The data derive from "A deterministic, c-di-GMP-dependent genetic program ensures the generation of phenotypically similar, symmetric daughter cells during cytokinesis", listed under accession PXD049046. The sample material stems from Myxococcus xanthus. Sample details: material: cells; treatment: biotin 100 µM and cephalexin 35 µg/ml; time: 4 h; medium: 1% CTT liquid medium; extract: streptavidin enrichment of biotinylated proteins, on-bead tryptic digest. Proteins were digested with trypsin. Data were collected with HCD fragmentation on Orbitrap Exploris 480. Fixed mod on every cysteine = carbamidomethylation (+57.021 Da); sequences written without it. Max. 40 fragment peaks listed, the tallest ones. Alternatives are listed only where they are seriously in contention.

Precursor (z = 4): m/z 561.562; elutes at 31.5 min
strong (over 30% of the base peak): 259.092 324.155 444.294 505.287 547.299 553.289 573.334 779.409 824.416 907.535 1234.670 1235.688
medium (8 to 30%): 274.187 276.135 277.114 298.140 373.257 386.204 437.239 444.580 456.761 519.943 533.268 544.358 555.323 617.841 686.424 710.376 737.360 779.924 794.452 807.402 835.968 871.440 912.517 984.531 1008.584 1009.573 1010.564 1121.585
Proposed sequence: FQQVRPDLHIPPEIEAVVR - 99%
Chemical formula: C102H163N29O28
Monoisotopic mass: 2242.2222 Da
Explained intensity: 64%
Measured neutral mass: 2242.219 Da
Specificity: one end was not made by the enzyme
Stretches of unproven order: F1-Q2, Q3-D7, P12-E13, V18-R19
Fragment assignments: 274.187 is y2; 276.135 is b2; 324.155 is internal PPE; 373.257 is y3; 437.239 is internal IPPE; 444.294 is y4; 444.580 is b11³⁺; 456.761 is y8²⁺; 505.287 is y9²⁺; 519.943 is b13³⁺; 555.323 is y5-H2O; 573.334 is y5; 617.841 is b10²⁺; 686.424 is y6; 779.409 is b13²⁺; 835.968 is b14²⁺; 871.440 is b7; 912.517 is y8; 984.531 is b8; 1009.573 is y9; 1121.585 is b9; 1234.670 is b10